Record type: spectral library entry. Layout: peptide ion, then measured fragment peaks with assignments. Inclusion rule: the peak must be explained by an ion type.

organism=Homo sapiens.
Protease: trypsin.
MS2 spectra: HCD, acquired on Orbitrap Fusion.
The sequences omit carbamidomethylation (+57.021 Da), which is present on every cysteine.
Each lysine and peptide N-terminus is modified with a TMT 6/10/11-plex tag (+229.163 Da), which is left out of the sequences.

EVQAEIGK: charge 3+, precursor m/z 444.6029
x: 173.093 | rel: 30 | label: internal AE-CO
x: 201.088 | rel: 73 | label: internal AE
x: 230.170 | rel: 341 | label: tag ion
x: 331.216 | rel: 62 | label: a1
x: 359.212 | rel: 276 | label: b1
x: 376.275 | rel: 286 | label: y1
x: 430.286 | rel: 85 | label: a2
x: 433.296 | rel: 999 | label: y2
x: 458.281 | rel: 436 | label: b2
x: 546.382 | rel: 373 | label: y3
x: 558.343 | rel: 75 | label: a3
x: 586.339 | rel: 586 | label: b3
x: 629.382 | rel: 86 | label: a4
x: 640.346 | rel: 33 | label: b4-NH3
x: 657.379 | rel: 368 | label: b4
x: 758.424 | rel: 82 | label: a5
x: 786.421 | rel: 245 | label: b5
Probability correct: 0.99

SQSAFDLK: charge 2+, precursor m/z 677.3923
x: 230.169 | rel: 999 | label: tag ion
x: 289.206 | rel: 75 | label: a1
x: 317.201 | rel: 145 | label: b1
x: 376.275 | rel: 203 | label: y1
x: 445.259 | rel: 123 | label: b2
x: 489.358 | rel: 372 | label: y2
x: 504.299 | rel: 53 | label: a3
x: 532.290 | rel: 133 | label: b3
x: 603.324 | rel: 152 | label: b4
x: 604.379 | rel: 85 | label: y3
x: 750.400 | rel: 87 | label: b5
x: 751.455 | rel: 105 | label: y4
x: 822.489 | rel: 54 | label: y5
x: 865.426 | rel: 443 | label: b6
x: 909.522 | rel: 78 | label: y6
x: 978.507 | rel: 77 | label: b7
x: 1037.579 | rel: 54 | label: y7
Probability correct: 0.99

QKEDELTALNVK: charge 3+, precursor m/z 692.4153
x: 230.170 | rel: 999 | label: tag ion
x: 376.274 | rel: 610 | label: y1
x: 475.343 | rel: 221 | label: y2
x: 480.281 | rel: 657 | label: b4²⁺
x: 544.802 | rel: 396 | label: b5²⁺
x: 589.385 | rel: 408 | label: y3
x: 601.344 | rel: 281 | label: b6²⁺
x: 642.864 | rel: 213 | label: b7-H2O²⁺
x: 651.866 | rel: 324 | label: b7²⁺
x: 678.385 | rel: 162 | label: b8-H2O²⁺
x: 687.388 | rel: 308 | label: b8²⁺
x: 702.469 | rel: 179 | label: y4
x: 743.932 | rel: 116 | label: b9²⁺
x: 773.510 | rel: 155 | label: y5
x: 800.956 | rel: 102 | label: b10²⁺
x: 959.556 | rel: 245 | label: b4
x: 1116.677 | rel: 64 | label: y8
Probability correct: 0.99